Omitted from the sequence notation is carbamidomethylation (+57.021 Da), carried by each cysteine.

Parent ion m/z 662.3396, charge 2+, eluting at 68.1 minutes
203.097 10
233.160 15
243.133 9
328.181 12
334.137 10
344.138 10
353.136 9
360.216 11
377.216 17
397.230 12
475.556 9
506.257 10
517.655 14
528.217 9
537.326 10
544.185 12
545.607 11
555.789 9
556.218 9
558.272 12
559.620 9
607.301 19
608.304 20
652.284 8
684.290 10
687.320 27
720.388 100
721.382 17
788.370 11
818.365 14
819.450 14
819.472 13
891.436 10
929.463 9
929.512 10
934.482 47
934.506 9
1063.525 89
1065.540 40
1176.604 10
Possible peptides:
1. FLEDVITEMVK (99%)
Molecular formula: C60H98N12O19S
Monoisotopic mass: 1322.6792 Da
Mass error: -11.0 ppm
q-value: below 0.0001
Precursor neutral mass: 1322.665 Da
Labelled peaks: y3 (377.216), y4 (506.257), y5 (607.301), y6 (720.388), y7 (819.450), y8 (934.482), y9 (1063.525), y10 (1176.604), b8-18 (929.463), a2 (233.160), internal LE (243.133), internal DVI (328.181), internal EDV (344.138)

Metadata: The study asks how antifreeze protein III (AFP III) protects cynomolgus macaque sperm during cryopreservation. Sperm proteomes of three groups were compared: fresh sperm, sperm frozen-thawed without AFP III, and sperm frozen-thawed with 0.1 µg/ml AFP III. Sample details: organism: Macaca fascicularis; material: sperm. The proteins had been digested by trypsin. Instrument for these spectra: timsTOF Pro.